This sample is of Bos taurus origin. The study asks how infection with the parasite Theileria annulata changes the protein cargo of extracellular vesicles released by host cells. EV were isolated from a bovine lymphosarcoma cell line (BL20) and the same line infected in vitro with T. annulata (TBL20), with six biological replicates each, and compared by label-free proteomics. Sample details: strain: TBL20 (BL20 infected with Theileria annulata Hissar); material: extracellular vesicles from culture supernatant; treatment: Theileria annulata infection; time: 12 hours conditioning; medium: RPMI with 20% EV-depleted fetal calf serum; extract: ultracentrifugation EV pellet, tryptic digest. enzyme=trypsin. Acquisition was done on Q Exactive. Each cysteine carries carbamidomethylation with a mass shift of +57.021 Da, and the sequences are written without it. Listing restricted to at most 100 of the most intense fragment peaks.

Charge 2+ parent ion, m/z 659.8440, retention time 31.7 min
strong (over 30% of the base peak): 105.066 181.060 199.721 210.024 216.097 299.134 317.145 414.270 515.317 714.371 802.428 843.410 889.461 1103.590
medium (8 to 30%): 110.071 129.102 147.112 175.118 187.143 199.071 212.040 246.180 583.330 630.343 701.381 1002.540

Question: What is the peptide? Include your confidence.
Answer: {"SQTLSTADTPAVK": 0.99}

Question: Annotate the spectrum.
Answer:
mz,ion
129.102,y1-H2O
147.112,y1
199.071,b2-NH3
216.097,b2
246.180,y2
299.134,b3-H2O
317.145,b3
414.270,y4
515.317,y5
630.343,y6
701.381,y7
802.428,y8
889.461,y9
1002.540,y10
1103.590,y11

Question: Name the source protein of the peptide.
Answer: C5a anaphylatoxin chemotactic receptor 1 (C5AR1, Q673L2), residues 336 to 348.